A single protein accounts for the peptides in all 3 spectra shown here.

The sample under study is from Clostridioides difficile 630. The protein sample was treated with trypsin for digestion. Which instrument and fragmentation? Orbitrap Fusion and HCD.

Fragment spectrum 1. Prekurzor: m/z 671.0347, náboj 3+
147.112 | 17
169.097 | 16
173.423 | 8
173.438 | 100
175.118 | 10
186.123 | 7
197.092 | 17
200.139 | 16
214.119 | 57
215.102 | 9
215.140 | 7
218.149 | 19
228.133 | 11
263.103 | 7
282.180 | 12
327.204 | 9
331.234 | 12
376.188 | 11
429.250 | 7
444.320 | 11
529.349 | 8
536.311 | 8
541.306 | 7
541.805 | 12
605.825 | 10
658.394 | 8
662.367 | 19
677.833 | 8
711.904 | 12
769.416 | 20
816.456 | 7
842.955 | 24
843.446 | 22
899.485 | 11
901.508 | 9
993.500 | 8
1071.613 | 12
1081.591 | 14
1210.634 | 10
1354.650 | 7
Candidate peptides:
* VNLFDVIEHKQEDILAK, near certain
Assigned peaks: {"214.119": "b2", "842.955": "y14^2", "769.416": "y13^2", "218.149": "y2", "662.367": "b11^2", "197.092": "b2-NH3", "147.112": "y1", "200.139": "y2-H2O", "1081.591": "y9", "711.904": "y12^2", "331.234": "y3", "444.320": "y4", "228.133": "internal NL", "376.188": "internal LFD", "899.485": "y15^2", "1210.634": "y10", "605.825": "y10^2", "327.204": "b3", "215.102": "internal DV", "816.456": "y7", "263.103": "internal FD", "186.123": "a2", "541.306": "y9^2"}

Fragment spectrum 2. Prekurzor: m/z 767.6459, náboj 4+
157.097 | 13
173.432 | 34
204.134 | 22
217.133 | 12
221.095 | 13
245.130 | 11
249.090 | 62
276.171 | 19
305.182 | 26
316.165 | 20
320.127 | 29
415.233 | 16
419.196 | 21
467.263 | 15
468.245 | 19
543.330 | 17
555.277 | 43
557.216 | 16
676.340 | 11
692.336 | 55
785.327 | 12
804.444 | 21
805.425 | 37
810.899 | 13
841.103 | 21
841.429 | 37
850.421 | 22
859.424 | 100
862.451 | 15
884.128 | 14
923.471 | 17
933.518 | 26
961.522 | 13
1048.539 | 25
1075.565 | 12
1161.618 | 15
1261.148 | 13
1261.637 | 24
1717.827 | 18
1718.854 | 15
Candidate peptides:
* M(+15.99)TAVKPFAVNFKPSNEEIDKLHSYTGK, near certain
Assigned peaks: {"859.424": "y15^2", "249.090": "b2", "692.336": "y6", "555.277": "y5", "805.425": "y7", "320.127": "b3", "933.518": "y8", "305.182": "y3", "1048.539": "y9", "850.421": "y15-H2O^2", "204.134": "y2", "841.103": "y22^3", "419.196": "b4", "316.165": "internal PFA", "276.171": "internal FK", "468.245": "y4", "1717.827": "y15", "923.471": "y16^2", "557.216": "internal PSNEE", "415.233": "internal PFAV", "862.451": "b8", "467.263": "y8^2", "1161.618": "y10", "961.522": "b9", "1261.148": "y22^2", "221.095": "a2", "810.899": "y14^2", "1075.565": "b10", "217.133": "internal PF-CO", "245.130": "internal PF"}

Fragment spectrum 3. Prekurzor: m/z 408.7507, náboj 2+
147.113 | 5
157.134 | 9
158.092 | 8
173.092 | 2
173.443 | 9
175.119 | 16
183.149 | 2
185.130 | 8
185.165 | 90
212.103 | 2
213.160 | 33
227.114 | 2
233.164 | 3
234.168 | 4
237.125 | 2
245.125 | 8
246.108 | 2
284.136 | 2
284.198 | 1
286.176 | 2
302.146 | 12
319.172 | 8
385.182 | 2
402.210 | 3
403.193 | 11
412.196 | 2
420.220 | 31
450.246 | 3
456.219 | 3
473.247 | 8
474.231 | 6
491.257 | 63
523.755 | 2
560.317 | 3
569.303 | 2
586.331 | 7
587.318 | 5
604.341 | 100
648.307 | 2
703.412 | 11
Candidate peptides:
* LVIATGSR, near certain
Assigned peaks: {"604.341": "y6", "185.165": "a2", "491.257": "y5", "213.160": "b2", "420.220": "y4", "175.119": "y1", "302.146": "y3-NH3", "703.412": "y7", "403.193": "y4-NH3", "157.134": "internal IA-CO", "158.092": "y1-NH3", "185.130": "internal IA", "473.247": "y5-H2O", "319.172": "y3", "245.125": "y2-NH3", "586.331": "y6-H2O", "474.231": "y5-NH3", "587.318": "y6-NH3", "402.210": "y4-H2O", "237.125": "y5-H2O^2", "246.108": "internal TGS", "173.092": "internal AT", "286.176": "internal IAT", "284.198": "internal VIA"}

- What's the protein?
  Oxidoreductase (CD630_16230, Q186H7).

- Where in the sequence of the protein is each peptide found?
  VNLFDVIEHKQEDILAK (289-305), MTAVKPFAVNFKPSNEEIDKLHSYTGK (369-395), LVIATGSR (555-562).

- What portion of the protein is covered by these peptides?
  The peptides cover 52 of the 843 residues, i.e. 6%.